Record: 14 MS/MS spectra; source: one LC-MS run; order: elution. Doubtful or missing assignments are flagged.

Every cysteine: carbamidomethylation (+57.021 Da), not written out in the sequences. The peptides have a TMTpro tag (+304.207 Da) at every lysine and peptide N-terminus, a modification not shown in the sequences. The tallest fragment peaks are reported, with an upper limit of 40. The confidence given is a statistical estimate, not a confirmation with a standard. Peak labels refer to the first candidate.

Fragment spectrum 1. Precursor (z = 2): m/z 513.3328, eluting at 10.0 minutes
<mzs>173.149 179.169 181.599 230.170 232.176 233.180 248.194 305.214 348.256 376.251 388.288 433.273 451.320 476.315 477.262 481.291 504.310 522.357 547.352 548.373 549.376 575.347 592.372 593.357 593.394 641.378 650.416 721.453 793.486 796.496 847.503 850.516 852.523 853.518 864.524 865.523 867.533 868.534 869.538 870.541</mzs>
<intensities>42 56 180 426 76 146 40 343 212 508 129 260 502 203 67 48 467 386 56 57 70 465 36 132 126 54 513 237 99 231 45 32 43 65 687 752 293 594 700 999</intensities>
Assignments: -
Ranking: unknown
Neutral mass: 1024.651 Da

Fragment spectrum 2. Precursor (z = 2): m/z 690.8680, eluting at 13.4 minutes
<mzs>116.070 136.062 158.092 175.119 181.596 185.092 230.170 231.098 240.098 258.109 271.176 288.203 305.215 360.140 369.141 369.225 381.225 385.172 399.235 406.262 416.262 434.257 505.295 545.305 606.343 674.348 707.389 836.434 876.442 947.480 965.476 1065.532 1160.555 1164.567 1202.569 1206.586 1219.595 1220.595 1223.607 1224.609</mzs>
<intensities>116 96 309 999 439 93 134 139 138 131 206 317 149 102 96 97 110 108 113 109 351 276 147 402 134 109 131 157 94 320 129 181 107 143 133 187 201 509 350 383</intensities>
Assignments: y1 +R = 175.12, y2 +L = 288.20, y7 = 876.44, y8 +A = 947.48, b1 +E = 434.26, b2 +A = 505.30, b3 +T = 606.34, y1-NH3 = 158.09, y2-NH3 = 271.18, a1 = 406.26, int. TEE = 360.14, cleaved tag = 305.22
Ranking:
1. EATEEQTLR, low
2. EATEETQLR, very low
Neutral mass: 1379.721 Da

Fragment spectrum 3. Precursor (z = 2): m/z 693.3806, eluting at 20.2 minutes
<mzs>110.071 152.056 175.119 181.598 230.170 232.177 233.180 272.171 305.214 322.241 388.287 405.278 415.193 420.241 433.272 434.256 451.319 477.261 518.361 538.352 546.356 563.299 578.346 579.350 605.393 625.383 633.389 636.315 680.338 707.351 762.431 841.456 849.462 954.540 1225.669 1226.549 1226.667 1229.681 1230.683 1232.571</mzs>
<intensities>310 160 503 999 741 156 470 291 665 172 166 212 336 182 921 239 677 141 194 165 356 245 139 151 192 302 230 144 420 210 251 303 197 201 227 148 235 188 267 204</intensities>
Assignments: -
Ranking: not identified
Neutral mass: 1384.747 Da

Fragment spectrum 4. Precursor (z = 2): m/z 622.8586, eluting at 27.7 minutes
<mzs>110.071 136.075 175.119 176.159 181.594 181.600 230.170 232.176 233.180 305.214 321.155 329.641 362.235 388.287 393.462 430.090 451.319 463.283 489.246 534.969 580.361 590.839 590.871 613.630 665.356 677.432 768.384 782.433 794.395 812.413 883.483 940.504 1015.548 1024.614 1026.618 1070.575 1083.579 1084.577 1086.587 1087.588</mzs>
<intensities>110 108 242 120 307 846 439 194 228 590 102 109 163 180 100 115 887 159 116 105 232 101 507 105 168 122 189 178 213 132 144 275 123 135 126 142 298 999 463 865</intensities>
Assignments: -
Ranking: no confident match
Neutral mass: 1243.703 Da

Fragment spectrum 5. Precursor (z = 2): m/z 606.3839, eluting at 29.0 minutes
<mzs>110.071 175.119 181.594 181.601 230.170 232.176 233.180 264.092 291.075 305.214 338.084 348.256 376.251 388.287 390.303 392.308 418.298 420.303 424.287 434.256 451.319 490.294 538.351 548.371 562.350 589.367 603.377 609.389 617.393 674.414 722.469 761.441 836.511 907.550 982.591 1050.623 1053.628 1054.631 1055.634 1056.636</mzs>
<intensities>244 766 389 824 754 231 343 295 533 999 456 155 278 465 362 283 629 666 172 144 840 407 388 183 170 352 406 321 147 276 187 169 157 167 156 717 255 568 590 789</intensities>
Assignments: y1 +K = 451.32, y2 +S = 538.35, y3 +A = 609.39, b1 +I = 418.30, b4 +GAG = 603.38, b5 +A = 674.41, b6 +S = 761.44, a1 = 390.30, cleaved tag = 305.21
Ranking:
1. IGAGASK, very low
Neutral mass: 1210.753 Da

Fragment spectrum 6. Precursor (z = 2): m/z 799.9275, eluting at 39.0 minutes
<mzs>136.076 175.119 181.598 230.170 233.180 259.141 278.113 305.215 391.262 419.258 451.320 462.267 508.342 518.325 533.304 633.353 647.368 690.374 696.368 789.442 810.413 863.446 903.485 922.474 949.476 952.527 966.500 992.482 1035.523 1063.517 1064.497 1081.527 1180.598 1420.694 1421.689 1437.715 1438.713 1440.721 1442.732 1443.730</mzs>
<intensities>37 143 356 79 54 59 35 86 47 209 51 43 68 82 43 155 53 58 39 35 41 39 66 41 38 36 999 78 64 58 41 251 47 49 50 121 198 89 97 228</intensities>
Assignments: -
Ranking: unknown
Neutral mass: 1597.840 Da

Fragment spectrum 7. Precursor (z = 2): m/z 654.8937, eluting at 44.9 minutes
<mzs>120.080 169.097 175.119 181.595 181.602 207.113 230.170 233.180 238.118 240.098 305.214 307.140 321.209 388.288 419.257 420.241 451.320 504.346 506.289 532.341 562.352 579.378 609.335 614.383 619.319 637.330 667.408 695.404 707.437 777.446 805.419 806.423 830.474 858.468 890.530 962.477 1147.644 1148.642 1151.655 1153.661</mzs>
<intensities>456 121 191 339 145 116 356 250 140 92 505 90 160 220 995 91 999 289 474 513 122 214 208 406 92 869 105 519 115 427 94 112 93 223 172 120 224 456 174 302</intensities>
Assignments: -
Ranking: unknown
Neutral mass: 1307.773 Da

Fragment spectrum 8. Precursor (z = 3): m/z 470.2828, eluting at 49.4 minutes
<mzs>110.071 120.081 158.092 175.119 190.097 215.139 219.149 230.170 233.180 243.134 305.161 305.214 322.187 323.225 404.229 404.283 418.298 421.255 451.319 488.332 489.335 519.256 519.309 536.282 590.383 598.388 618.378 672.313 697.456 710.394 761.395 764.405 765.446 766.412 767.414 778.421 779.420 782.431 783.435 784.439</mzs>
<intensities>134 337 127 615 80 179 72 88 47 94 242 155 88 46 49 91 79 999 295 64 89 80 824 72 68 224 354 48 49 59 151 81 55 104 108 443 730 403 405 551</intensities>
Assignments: -
Ranking: unidentified
Neutral mass: 1407.827 Da

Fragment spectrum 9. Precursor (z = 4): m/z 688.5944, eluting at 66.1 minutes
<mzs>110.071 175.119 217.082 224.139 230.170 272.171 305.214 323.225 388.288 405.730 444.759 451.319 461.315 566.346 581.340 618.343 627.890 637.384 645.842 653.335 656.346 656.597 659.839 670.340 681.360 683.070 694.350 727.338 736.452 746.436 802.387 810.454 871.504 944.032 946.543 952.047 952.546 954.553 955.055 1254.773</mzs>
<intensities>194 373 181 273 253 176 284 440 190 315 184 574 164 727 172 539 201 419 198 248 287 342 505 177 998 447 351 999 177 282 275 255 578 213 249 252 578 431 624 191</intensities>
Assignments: -
Ranking: unassigned
Neutral mass: 2750.348 Da

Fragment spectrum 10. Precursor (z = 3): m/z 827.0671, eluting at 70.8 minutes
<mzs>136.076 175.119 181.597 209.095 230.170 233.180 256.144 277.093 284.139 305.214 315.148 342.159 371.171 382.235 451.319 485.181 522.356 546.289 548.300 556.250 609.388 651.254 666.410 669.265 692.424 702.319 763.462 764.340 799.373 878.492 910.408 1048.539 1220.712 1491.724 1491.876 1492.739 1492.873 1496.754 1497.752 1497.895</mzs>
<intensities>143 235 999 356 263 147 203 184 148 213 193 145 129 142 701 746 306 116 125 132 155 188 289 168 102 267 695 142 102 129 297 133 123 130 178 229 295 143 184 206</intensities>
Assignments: -
Ranking: none found
Neutral mass: 2478.179 Da

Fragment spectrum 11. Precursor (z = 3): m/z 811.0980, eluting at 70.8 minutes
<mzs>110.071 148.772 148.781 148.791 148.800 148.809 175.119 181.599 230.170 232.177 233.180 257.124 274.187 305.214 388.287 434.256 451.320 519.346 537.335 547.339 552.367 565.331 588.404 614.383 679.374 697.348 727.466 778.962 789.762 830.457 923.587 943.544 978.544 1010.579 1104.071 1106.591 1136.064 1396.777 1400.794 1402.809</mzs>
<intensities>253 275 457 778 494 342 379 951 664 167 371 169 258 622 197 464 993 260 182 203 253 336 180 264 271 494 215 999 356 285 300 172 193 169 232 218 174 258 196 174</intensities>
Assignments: -
Ranking: unidentified
Neutral mass: 2430.272 Da

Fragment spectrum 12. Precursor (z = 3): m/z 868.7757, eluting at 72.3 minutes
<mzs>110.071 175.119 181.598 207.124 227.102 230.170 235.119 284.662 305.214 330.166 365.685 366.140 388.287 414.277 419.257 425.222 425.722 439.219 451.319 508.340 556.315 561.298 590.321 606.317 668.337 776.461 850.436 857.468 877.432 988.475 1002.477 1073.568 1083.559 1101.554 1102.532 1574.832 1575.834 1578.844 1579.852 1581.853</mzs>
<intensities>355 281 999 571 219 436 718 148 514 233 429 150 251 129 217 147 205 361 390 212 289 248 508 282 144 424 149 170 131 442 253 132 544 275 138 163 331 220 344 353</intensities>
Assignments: -
Ranking: unknown
Neutral mass: 2603.305 Da

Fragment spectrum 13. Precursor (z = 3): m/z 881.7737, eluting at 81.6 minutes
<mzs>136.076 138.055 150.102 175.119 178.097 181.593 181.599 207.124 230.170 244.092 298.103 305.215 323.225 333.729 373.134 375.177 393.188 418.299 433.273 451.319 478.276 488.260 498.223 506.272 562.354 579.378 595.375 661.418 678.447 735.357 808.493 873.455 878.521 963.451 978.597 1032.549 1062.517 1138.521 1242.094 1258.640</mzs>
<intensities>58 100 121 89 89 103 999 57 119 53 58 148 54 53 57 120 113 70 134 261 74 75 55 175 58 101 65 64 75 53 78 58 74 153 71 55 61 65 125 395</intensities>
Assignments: -
Ranking: unidentified
Neutral mass: 2642.299 Da

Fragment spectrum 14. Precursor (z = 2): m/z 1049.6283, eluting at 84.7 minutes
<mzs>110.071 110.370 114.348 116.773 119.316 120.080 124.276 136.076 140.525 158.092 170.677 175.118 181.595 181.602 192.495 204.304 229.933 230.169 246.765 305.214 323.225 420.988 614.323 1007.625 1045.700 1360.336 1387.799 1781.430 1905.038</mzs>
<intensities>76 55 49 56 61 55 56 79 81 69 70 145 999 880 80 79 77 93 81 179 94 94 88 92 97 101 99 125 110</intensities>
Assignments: -
Ranking: no confident match
Neutral mass: 2097.242 Da

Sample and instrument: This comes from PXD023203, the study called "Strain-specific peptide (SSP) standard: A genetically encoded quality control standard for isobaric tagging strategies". Organism of origin: Mus musculus. Sample conditions: material: liver; mixed channels: liver from 8 mouse strains (129S1/SvImJ, A/J, C57BL/6J, CAST/EiJ, NOD/ShiLtJ, NZO/HlLtJ, PWK/PhJ, WSB/EiJ). Protease used: trypsin. Setup: Orbitrap Eclipse, HCD.